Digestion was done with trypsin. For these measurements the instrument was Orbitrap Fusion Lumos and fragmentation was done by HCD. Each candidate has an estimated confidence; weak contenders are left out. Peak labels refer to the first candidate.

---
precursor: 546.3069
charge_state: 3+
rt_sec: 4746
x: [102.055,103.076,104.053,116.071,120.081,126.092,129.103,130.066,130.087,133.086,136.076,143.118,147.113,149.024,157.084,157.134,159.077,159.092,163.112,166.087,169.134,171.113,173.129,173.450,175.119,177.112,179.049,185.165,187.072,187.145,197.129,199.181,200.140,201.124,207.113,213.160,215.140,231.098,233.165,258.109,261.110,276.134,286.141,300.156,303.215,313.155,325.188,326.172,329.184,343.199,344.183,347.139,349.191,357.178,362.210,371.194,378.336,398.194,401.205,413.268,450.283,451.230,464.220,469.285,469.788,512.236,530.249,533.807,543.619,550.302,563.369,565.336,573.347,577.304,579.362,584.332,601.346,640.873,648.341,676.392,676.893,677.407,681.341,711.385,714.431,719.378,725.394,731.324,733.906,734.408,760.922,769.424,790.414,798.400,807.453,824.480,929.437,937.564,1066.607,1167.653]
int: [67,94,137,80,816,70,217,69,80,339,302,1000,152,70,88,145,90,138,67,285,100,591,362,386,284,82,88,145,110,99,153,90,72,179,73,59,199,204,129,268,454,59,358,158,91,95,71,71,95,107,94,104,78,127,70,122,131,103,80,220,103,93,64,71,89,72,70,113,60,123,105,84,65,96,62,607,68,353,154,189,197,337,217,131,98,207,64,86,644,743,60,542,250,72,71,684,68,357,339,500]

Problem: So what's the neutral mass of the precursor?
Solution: The neutral mass is 1635.899 Da, from (m/z − 1.00728) × 3.

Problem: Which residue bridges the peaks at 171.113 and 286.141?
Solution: gap=115.028; residue=aspartate (D); residue mass=115.027

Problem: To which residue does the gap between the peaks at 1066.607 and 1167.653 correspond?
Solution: The gap is 101.046, which matches threonine (T), residue mass 101.048.

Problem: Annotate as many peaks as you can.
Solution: Imm-E 102.055, Imm-F 120.081, a2 143.118, internal AD-CO 159.077, b2 171.113, y1 175.119, internal AD 187.072, internal IT-CO 187.145, internal IT-H2O 197.129, internal IT 215.140, internal TE 231.098, internal ADA 258.109, b3 286.141, internal DAI 300.156, y2 303.215, internal ITE-H2O 326.172, a4 329.184, internal ITE 344.183, b4 357.178, internal ADAI 371.194, internal DAIT 401.205, y3 450.283, y7²⁺ 469.285, y8²⁺ 533.807, y4 563.369, y9²⁺ 584.332, y10²⁺ 640.873, y11²⁺ 676.392, y11²⁺ isotope 676.893, y5 677.407, y12-NH3²⁺ 725.394, y12²⁺ 733.906, y12²⁺ isotope 734.408, y13²⁺ 769.424, y6-NH3 807.453, y6 824.480, y7 937.564, y8 1066.607, y9 1167.653

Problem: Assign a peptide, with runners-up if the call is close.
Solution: VADAITEIFNLFKR (confident, 99%)

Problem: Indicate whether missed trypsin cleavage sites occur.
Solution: Yes, 1: after K13.